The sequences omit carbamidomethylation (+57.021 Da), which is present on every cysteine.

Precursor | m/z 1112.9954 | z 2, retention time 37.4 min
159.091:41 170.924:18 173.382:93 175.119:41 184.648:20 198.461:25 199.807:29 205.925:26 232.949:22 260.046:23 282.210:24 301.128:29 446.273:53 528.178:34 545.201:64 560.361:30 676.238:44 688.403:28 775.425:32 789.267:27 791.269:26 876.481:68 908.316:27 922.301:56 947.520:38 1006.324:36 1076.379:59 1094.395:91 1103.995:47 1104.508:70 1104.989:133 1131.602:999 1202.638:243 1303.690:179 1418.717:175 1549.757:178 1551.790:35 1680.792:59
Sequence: WNDEMMDTAPSATSELSALR
Estimated confidence: confident
Formula: C92H145N25O35S2; Intensity explained: 81%; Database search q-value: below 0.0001; Protein match: Uncharacterized protein (FEAC_10390, A0A0D8FVY0); Residues: 67-86; Order not fixed by the main ion series: W1-N2, D3-E4, P10-S11, E15-L16, S17-L19
Peak annotations:
ion	m/z
imm W	159.091
y1	175.119
b2	301.128
y4	446.273
b4-NH3	528.178
b4	545.201
b5	676.238
y6	688.403
y7	775.425
b6-H2O	789.267
y8	876.481
b7	922.301
y9	947.520
b8-NH3	1006.324
b9-H2O	1076.379
b9	1094.395
prec-H2O++	1103.995
y11	1131.602
y12	1202.638
y13	1303.690
y14	1418.717
y15	1549.757
y16	1680.792

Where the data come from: The material is from Ferrimicrobium acidiphilum DSM 19497. Conditions of this sample: strain: DSM 19497; material: cells. Proteolytic enzyme: trypsin. Peptides were fragmented with HCD and the spectra were recorded on Orbitrap Fusion.